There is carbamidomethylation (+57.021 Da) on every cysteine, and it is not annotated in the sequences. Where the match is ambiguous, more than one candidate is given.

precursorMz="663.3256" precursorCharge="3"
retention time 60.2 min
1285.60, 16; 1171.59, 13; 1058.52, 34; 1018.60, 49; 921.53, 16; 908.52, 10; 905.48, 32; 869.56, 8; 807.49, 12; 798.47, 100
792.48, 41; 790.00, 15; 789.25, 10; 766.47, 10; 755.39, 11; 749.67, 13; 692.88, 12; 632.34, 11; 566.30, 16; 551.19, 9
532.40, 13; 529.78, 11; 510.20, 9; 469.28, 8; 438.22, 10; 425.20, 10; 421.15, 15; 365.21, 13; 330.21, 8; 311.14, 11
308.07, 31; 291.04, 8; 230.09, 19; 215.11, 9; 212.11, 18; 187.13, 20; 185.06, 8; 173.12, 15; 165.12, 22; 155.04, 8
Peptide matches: {"TAGYPNVNIHNFTTSWR[Label:13C(6)15N(4)]": 0.99}
Mods: a heavy SILAC label on R17
Chemical formula: C83[13C]6H128N22[15N]4O26
Backbone bonds with an ion: 10 of 16
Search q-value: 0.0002
Species: Homo sapiens
Residues the ladder does not order: T1-A2, P5-N6, F12-W16
Fragment assignments: 798.47 y13++, 1058.52 y8, 230.09 b3, 212.11 b3-H2O, 921.53 y7, 1285.60 y10, 173.12 b2, 365.21 a4, 1171.59 y9, 807.49 y6, 692.88 y11++, 529.78 y8++, 908.52 y15++, 155.04 b2-H2O, 185.06 y1

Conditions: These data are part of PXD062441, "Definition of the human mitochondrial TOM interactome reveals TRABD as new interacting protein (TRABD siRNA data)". Sample origin: Homo sapiens. Recorded for this sample: strain: HEK293 Flp-In T-REx; material: whole cell lysate; medium: SILAC DMEM high glucose with 10% dialyzed FBS; time: 72 h after siRNA transfection; silac mix: TRABD siRNA versus non-targeting siRNA. Protein digestion was performed with trypsin. Fragment spectra were generated by HCD and measured on Orbitrap Ascend. Fragments were measured at unit resolution, so match them within 0.5 m/z.